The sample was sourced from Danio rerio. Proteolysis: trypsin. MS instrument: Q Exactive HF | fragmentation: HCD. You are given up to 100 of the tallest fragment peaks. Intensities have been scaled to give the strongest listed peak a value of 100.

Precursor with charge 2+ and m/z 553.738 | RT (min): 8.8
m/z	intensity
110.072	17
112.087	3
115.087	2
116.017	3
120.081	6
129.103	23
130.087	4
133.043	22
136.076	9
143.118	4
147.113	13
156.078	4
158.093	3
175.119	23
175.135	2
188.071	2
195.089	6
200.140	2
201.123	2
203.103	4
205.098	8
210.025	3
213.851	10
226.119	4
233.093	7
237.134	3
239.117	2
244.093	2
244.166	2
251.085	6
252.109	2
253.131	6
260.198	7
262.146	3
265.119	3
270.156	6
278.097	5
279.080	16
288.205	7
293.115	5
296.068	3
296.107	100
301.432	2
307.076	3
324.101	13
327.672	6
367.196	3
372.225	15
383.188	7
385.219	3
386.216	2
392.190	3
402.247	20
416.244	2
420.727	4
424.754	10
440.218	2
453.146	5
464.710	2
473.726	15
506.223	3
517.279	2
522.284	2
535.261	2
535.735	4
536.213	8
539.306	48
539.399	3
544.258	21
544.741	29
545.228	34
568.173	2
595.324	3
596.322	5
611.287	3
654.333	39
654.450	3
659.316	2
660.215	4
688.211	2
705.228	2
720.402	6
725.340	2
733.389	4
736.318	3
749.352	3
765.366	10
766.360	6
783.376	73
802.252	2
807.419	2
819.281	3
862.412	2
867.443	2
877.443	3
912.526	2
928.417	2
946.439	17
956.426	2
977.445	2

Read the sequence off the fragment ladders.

A neutral mass of 1105.461 Da follows from the precursor at m/z 553.738 with charge 2+.

y ions in order from the C-terminus, measured from water plus a proton (19.018):
y1 175.119: +156.101 = R
y2 288.205: +113.086 = L/I
y3 402.247: +114.042 = N
y4 539.306: +137.059 = H
y5 654.333: +115.027 = D
y6 783.376: +129.043 = E
y7 946.439: +163.063 = Y
From the final y ion to the whole peptide (MH+): 160.03 = C(+57.02)

b series, read from the N-terminus, starting from a proton (1.007):
b2 324.101: +323.094 = a gap, perhaps C(+57.02) + Y
b3 453.146: +129.045 = E
b4 568.173: +115.027 = D
b5 705.228: +137.055 = H
b6 819.281: +114.053 = N
Whole peptide (MH+, less water) minus the last b ion: 269.18 = a gap, perhaps L/I + R

The peptide that matches is C[+57.0215]YEDHNLR, with a calculated mass of 1105.461 Da. The ladders do not distinguish L from I.

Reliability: 99%
Fragment ions: 296.107 is a(2) | 783.376 is y(6) | 539.306 is y(4) | 654.333 is y(5) | 545.228 is parent-NH3^2 | 175.119 is y(1) | 133.043 is a(1) | 402.247 is y(3) | 946.439 is y(7) | 110.072 is imm. H | 473.726 is y(7)^2 | 324.101 is b(2) | 765.366 is y(6)-H2O | 136.076 is imm. Y | 288.205 is y(2) | 383.188 is y(6)-H2O^2 | 270.156 is y(4)^2 | 327.672 is y(5)^2 | 453.146 is b(3) | 293.115 is int. YE | 112.087 is imm. R-NH3 | 385.219 is y(3)-NH3 | 158.093 is y(1)-NH3 | 392.190 is y(6)^2 | 819.281 is b(6) | 265.119 is int. YE-CO | 568.173 is b(4) | 802.252 is b(6)-NH3 | 252.109 is int. HN | 705.228 is b(5) | 522.284 is y(4)-NH3